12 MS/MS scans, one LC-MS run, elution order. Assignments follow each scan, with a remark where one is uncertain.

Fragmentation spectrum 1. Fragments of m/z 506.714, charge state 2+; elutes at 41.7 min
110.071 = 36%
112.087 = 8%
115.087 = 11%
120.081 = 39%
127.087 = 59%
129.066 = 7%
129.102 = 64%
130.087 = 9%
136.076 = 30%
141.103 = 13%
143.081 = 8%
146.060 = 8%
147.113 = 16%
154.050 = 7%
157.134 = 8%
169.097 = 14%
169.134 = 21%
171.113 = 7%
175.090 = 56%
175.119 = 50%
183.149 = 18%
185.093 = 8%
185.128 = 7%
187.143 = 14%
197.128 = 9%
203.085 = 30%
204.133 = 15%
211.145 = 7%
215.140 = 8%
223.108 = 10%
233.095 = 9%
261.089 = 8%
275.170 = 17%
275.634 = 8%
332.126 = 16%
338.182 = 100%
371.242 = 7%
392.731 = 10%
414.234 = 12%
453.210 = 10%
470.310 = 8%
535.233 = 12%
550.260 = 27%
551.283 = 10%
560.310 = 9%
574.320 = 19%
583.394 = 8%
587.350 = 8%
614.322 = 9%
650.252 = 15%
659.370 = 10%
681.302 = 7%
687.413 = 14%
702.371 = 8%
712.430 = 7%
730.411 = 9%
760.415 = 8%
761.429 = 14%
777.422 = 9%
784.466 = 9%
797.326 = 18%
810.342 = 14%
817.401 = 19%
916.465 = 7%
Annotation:
- 175.119: y1 +R
- 338.182: y2 +Y
- 453.210: y3 +N[Deamidated]
- 550.260: y4 +P
- 275.634: y4++
- 681.302: y5 +M
- 810.342: y6 +E
- 203.085: b2 +AM
- 332.126: b3 +E
- 175.090: a2
- 112.087: immonium R-NH3
- 136.076: immonium Y
Plausible peptides:
#1 AMEMPN[Deamidated]YR [99%]
Modifications: deamidation on N6; Intensity explained: 33%; Bond coverage: 6 of 7

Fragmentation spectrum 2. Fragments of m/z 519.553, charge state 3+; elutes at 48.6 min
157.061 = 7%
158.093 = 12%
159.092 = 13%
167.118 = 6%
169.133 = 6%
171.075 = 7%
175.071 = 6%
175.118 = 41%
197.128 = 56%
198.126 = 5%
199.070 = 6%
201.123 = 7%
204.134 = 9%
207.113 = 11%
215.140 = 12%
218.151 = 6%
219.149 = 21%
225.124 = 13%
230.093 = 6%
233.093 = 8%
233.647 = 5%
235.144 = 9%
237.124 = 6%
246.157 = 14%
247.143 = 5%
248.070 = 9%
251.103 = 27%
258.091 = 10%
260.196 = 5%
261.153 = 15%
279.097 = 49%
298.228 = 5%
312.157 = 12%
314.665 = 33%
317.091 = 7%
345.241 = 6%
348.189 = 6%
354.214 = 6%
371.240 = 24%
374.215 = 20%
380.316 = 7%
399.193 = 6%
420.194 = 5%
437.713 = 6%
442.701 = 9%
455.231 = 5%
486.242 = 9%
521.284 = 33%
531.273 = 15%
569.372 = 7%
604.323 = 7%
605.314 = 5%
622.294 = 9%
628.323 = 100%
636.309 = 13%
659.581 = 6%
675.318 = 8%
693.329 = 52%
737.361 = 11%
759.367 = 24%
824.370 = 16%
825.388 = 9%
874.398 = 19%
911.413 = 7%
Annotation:
- 175.118: y1 +R
- 246.157: y2 +A
- 374.215: y3 +Q
- 521.284: y4 +F
- 636.309: y5 +D
- 693.329: y6 +G
- 824.370: y7 +M
- 911.413: y8 +S
- 225.124: b2 +[Glu->pyro-Glu]-EI
- 312.157: b3 +S
- 399.193: b4 +S
- 158.093: y1-NH3
- 675.318: y6-H2O
- 207.113: b2-H2O
- 197.128: a2
Plausible peptides:
#1 [Glu->pyro-Glu]-EISSC[Carbamidomethyl]SSMGDFQAR [65%]

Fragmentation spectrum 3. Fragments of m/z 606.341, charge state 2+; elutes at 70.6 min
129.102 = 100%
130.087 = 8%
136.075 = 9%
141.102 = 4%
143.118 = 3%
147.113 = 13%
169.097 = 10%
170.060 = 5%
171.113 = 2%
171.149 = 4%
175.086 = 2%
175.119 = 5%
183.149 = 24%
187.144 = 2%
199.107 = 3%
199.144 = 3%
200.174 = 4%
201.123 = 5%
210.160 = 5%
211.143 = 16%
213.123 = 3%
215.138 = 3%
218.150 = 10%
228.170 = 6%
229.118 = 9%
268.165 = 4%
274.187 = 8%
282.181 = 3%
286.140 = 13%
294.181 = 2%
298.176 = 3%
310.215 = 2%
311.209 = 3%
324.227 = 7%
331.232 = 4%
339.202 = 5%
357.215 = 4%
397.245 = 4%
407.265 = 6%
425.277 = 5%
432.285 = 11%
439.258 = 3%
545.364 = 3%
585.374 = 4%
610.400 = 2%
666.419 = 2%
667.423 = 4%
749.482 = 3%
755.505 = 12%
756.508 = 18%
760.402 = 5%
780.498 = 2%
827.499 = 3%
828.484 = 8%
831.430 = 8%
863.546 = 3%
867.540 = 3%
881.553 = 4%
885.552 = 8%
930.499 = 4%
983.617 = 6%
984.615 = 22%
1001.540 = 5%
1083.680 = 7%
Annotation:
- 175.119: y1 +R
- 274.187: y2 +V
- 760.402: y7
- 831.430: y8 +A
- 930.499: y9 +V
- 1001.540: y10 +A
- 211.143: b2 +IP
- 282.181: b3 +A
- 183.149: a2
Plausible peptides:
#1 IPAVATAQADVR [85%]
Modifications: none; Intensity explained: 16%; Bond coverage: 6 of 11

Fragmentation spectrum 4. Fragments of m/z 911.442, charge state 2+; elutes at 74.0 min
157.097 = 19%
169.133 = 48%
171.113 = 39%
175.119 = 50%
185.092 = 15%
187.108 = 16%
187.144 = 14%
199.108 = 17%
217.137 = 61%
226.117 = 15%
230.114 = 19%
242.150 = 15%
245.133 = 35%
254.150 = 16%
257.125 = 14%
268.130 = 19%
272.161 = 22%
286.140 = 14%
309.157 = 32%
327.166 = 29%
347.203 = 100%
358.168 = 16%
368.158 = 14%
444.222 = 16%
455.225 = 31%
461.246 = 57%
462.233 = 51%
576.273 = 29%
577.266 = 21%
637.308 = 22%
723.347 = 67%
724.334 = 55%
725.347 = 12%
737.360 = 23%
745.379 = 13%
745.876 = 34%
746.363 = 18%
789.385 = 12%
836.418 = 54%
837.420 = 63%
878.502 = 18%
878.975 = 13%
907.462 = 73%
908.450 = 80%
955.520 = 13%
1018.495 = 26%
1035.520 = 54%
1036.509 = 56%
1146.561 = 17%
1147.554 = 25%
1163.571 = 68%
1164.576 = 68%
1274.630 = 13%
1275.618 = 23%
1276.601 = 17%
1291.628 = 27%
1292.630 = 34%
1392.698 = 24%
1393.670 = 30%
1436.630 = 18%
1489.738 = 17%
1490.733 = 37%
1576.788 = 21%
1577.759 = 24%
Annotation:
- 175.119: y1 +R
- 347.203: y3 +TA
- 462.233: y4 +N[Deamidated]
- 577.266: y5 +D
- 724.334: y6 +F
- 837.420: y7 +L
- 908.450: y8 +A
- 1036.509: y9 +Q
- 1164.576: y10 +Q
- 1292.630: y11 +Q
- 1393.670: y12 +T
- 1490.733: y13 +P
- 745.876: y13++
- 1577.759: y14 +S
- 789.385: y14++
- 245.133: b2 +LM
- 444.222: y4-H2O
- 1018.495: y9-H2O
- 1146.561: y10-H2O
- 1147.554: y10-NH3
- 1274.630: y11-H2O
- 1275.618: y11-NH3
- 737.360: y13-NH3++
- 217.137: a2
- 157.097: int SP-CO
- 171.113: int PT-CO
- 185.092: int SP
- 199.108: int PT
- 230.114: int TQ
- 257.125: int QQ
- 268.130: int SPT-H2O
- 286.140: int SPT
- 309.157: int PTQ-H2O
- 327.166: int PTQ
- 455.225: int PTQQ
Plausible peptides:
#1 LMSPTQQQALFDN[Deamidated]TAR [75%]
#2 LMSPTQQQ[Deamidated]ALFDNTAR [10%]
#3 LMSPTQQ[Deamidated]QALFDNTAR [5%]
#4 LMSPTQ[Deamidated]QQALFDNTAR [5%]
Localization is not certain.

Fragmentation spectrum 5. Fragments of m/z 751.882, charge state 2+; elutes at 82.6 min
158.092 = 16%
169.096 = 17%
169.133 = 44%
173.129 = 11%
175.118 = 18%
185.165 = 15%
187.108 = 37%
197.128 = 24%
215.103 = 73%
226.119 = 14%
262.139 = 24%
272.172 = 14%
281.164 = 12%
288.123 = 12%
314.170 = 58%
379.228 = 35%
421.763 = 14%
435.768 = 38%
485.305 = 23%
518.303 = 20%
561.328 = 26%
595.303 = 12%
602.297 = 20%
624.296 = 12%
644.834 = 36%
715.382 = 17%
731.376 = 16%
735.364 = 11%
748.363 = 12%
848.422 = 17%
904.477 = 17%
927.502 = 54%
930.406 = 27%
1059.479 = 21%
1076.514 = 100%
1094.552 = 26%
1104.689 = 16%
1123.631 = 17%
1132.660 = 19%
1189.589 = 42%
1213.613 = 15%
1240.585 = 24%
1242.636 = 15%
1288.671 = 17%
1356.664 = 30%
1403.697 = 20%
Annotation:
- 262.139: y2 +DK
- 748.363: y6
- 904.477: y7 +R
- 1076.514: y9 +GD
- 1189.589: y10 +L
- 595.303: y10++
- 1288.671: y11 +V
- 644.834: y11++
- 1403.697: y12 +D
- 215.103: b2 +VD
- 314.170: b3 +V
- 1094.552: b10
- 1356.664: b12 +FD
- 1059.479: y9-NH3
- 187.108: a2
Plausible peptides:
#1 VDVLGDRPNQFDK [99%]
Modifications: none; Intensity explained: 45%; Bond coverage: 9 of 12

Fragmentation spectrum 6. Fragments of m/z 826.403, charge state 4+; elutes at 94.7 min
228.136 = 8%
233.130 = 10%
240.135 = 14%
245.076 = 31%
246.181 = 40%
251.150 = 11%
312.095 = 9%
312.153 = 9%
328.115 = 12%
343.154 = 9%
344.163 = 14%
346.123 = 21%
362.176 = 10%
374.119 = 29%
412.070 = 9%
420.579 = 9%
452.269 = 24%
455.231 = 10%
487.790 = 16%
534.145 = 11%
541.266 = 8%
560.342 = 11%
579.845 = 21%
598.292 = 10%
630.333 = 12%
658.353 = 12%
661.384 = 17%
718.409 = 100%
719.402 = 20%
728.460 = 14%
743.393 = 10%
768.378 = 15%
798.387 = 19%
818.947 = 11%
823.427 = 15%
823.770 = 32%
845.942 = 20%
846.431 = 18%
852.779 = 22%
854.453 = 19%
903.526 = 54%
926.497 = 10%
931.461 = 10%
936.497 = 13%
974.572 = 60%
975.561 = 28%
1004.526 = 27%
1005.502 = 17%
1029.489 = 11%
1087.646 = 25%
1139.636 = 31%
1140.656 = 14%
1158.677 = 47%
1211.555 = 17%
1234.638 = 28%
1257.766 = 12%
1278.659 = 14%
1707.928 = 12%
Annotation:
- 246.181: y2 +VK
- 560.342: y6
- 661.384: y7 +T
- 718.409: y8 +G
- 975.561: y10 +AK[Carboxymethyl]
- 936.497: y18++
- 823.770: y23+++
- 1278.659: y24++ +S
- 852.779: y24+++
- 845.942: y17-H2O++
- 846.431: y17-NH3++
- 312.153: b3-NH3
Plausible peptides:
#1 LTNEEC[Carbamidomethyl]SPYTVHYAYDTVALAK[Carboxymethyl]GTGSAVVK [40%]

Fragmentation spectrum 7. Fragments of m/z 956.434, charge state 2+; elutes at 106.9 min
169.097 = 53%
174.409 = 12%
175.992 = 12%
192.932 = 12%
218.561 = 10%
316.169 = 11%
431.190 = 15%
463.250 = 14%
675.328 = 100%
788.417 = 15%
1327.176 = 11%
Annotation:
- 463.250: y5
- 675.328: y7 +PD
- 788.417: y8 +I
- 169.097: b2 +PA
- 316.169: b3 +F
- 431.190: b4 +D
Plausible peptides:
#1 PAFDTGDQYEIPDTASGK [90%]
Modifications: none; Intensity explained: 78%; Bond coverage: 6 of 17

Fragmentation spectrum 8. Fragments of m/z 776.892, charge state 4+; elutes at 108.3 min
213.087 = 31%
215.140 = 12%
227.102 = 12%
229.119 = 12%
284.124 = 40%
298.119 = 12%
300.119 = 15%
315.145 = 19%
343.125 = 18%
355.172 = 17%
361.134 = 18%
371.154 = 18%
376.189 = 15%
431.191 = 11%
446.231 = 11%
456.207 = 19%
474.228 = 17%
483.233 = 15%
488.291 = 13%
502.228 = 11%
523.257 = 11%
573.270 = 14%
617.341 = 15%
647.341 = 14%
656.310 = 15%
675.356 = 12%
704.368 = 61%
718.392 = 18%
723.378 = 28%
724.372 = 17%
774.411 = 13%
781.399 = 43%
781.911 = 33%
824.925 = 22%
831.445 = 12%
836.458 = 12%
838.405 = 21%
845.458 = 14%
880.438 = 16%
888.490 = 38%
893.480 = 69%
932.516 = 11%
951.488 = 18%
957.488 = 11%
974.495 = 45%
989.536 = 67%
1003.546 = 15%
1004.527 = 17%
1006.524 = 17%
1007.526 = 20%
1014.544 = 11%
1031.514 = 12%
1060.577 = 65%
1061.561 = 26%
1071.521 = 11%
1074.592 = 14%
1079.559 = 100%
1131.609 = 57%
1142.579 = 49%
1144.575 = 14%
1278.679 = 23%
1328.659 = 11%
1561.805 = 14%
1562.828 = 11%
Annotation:
- 488.291: y3 +QK[Carbamidomethyl]R
- 617.341: y4 +E
- 704.368: y5 +S
- 888.490: y7 +IA
- 989.536: y8 +T
- 1060.577: y9 +A
- 1131.609: y10 +A
- 1278.679: y11 +F
- 675.356: y12++ +A
- 1561.805: y14 +PD
- 781.399: y14++
- 824.925: y15++ +S
- 774.411: b7
- 845.458: b8 +A
- 974.495: b9 +E
- 1142.579: b11 +PA
- 1328.659: b12 +W
- 724.372: y13-NH3++
- 880.438: y16-NH3++
- 656.310: b12-NH3++
- 213.087: int PD
- 215.140: int TI
- 227.102: int EP
- 284.124: int PDA
- 300.119: int SPD
- 315.145: int WQ
- 371.154: int SPDA
- 431.191: int PDAF
- 483.233: int PAWQ
- 502.228: int PDAFA
- 573.270: int PDAFAA
Plausible peptides:
#1 AKLEFQGAEPAWQSPDAFAATIASEQK[Carbamidomethyl]R [70%]

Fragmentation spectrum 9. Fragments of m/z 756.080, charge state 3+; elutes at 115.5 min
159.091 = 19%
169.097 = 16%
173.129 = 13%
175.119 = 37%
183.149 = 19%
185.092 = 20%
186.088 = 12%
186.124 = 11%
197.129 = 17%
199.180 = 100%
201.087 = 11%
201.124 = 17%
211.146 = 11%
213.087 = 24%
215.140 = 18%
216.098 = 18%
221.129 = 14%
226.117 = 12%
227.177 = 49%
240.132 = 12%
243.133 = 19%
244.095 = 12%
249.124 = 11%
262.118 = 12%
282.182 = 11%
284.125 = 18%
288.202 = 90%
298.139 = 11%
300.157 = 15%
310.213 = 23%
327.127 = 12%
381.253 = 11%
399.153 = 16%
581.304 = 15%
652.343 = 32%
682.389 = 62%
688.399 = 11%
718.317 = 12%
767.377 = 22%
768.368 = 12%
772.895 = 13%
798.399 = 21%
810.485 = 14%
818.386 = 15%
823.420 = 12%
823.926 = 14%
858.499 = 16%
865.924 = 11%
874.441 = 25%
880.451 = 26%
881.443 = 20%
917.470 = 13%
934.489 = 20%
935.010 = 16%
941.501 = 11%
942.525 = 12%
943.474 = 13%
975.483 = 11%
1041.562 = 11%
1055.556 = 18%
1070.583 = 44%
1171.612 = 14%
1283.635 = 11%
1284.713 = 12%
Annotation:
- 175.119: y1 +R
- 688.399: y6
- 858.499: y8 +AV
- 1070.583: y10 +PD
- 1284.713: y12 +LT
- 934.489: y18++
- 227.177: b2 +LL
- 310.213: b3-H2O
- 381.253: b4-H2O
- 881.443: b18-NH3++
- 199.180: a2
- 226.117: int APG
- 284.125: int PGE
- 300.157: int AVE
- 399.153: int PGEN[Deamidated]
Plausible peptides:
#1 LLTAPGEN[Deamidated]GKLTPDAVEALVTR [85%]
Modifications: deamidation on N8; Intensity explained: 32%; Bond coverage: 7 of 21

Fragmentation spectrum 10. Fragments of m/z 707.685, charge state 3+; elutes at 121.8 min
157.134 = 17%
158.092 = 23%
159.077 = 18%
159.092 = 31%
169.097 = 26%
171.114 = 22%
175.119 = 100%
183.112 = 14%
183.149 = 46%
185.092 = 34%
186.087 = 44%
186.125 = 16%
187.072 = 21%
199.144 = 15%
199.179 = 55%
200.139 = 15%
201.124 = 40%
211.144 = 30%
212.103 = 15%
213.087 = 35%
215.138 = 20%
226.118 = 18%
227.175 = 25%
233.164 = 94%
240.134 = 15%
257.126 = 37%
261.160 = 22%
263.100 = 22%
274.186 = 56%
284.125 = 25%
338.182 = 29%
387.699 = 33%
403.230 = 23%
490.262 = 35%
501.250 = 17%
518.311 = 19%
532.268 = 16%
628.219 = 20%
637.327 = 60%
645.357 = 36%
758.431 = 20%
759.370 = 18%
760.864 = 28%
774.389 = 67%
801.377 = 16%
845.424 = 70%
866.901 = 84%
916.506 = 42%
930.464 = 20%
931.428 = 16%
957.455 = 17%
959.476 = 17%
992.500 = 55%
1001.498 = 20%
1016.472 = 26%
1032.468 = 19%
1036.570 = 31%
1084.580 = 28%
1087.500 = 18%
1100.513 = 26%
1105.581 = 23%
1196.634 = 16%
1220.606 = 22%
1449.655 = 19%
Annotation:
- 175.119: y1 +R
- 274.186: y2 +V
- 403.230: y3 +E
- 490.262: y4 +S
- 637.327: y5 +F
- 774.389: y6 +H
- 387.699: y6++
- 845.424: y7 +A
- 992.500: y8 +F
- 1105.581: y9 +L
- 1220.606: y10 +D
- 760.864: y14++
- 866.901: y16++ +PD
- 261.160: b2 +FI
- 1016.472: b10
- 158.092: y1-NH3
- 186.125: b3-H2O++
- 233.164: a2
- 159.077: int DA-CO
- 185.092: int PD-CO
- 186.087: int AGG
- 187.072: int DA
- 213.087: int PD
- 284.125: int PDA
Plausible peptides:
#1 FIKPDAGGDDLFAHFSEVR [99%]
Modifications: none; Intensity explained: 52%; Bond coverage: 13 of 18

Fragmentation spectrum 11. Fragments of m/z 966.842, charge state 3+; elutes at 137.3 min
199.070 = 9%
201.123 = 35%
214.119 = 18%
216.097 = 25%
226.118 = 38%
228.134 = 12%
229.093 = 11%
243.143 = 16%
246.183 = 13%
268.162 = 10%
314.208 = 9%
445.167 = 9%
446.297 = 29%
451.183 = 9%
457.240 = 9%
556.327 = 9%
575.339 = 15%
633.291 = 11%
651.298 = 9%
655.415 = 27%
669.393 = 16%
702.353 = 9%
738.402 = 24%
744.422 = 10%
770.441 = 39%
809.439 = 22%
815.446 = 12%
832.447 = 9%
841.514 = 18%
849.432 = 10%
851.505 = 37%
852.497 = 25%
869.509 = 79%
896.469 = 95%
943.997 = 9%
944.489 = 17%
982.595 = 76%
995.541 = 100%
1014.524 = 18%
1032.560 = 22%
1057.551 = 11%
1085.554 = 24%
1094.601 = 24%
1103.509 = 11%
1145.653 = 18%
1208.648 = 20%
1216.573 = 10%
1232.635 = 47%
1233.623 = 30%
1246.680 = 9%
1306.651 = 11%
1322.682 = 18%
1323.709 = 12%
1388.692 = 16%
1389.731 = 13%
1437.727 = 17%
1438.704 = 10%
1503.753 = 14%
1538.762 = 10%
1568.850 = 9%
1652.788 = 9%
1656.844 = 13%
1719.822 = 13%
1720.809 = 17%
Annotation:
- 246.183: y2 +VK
- 446.297: y4 +SL
- 575.339: y5 +E
- 738.402: y6 +Y
- 809.439: y7 +A
- 896.469: y8 +S
- 995.541: y9 +V
- 1094.601: y10 +V
- 1208.648: y11 +N
- 1322.682: y12 +N
- 1437.727: y13 +D
- 1538.762: y14 +T
- 1652.788: y15 +N
- 201.123: b2 +SL
- 314.208: b3 +I
- 655.415: b6 +GK[Carbamidomethyl]V
- 770.441: b7 +D
- 869.509: b8 +V
- 982.595: b9 +I
- 1145.653: b10 +Y
- 851.505: b8-H2O
- 841.514: a8
- 214.119: int NV
- 216.097: int TN
- 229.093: int NN
- 243.143: int GK[Carbamidomethyl]
- 445.167: int NTDN
- 451.183: int SAYE
- 457.240: int GK[Carbamidomethyl]VD
Plausible peptides:
#1 SLIGK[Carbamidomethyl]VDVIYTNTDNNVVSAYESLVK [70%]

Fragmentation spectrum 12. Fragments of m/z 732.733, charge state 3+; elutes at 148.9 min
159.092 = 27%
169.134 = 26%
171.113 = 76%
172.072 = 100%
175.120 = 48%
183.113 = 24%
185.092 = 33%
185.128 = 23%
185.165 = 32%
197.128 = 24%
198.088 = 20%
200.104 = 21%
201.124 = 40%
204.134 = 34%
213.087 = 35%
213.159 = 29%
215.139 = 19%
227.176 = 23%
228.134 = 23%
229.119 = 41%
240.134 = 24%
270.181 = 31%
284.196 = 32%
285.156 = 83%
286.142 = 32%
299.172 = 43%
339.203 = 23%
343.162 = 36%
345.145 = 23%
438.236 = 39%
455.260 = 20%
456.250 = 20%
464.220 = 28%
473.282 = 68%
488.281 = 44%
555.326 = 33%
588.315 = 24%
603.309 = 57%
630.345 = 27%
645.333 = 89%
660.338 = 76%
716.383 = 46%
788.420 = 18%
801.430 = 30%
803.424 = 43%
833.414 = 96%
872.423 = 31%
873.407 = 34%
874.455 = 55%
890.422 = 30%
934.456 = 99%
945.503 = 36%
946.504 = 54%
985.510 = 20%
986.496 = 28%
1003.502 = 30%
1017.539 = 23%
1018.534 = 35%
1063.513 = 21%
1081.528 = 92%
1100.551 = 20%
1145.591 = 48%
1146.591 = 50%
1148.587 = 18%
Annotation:
- 175.120: y1 +R
- 488.281: y4 +ELA
- 603.309: y5 +N[Deamidated]
- 716.383: y6 +I
- 803.424: y7 +S
- 874.455: y8 +A
- 945.503: y9 +A
- 171.113: b2 +VA
- 299.172: b3 +Q
Plausible peptides:
#1 VAQVILEDLAGAAAASIN[Deamidated]ELAR [90%]
Modifications: deamidation on N18; Intensity explained: 18%; Bond coverage: 9 of 21

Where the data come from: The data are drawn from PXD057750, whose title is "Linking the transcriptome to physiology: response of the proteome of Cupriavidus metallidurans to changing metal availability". In terms of species, the sample is from Cupriavidus metallidurans CH34. Sample details: medium: Tris-buffered mineral salt medium with sodium gluconate. The proteins had been digested by trypsin. Measured on Orbitrap Exploris 480 (HCD).